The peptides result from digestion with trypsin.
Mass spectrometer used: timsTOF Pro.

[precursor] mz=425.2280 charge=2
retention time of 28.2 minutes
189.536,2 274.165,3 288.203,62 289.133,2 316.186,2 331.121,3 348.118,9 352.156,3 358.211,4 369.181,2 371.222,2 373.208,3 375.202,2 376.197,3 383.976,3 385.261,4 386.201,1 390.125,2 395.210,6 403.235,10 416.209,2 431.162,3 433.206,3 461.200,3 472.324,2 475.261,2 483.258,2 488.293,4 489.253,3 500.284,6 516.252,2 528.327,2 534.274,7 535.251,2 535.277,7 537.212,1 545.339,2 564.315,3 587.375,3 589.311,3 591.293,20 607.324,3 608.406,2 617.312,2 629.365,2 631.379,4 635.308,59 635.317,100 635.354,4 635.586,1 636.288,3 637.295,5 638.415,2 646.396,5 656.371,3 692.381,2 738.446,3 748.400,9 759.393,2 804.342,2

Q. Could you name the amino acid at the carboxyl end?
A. Arginine [R].

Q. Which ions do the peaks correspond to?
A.
288.203  y2 +LR
403.235  y3 +D
534.274  y4 +M
635.317  y5 +T
748.400  y6 +I
316.186  b3 +TIT
386.201  y3-NH3
617.312  y5-H2O

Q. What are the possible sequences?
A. TITMDLR
Match confidence: firm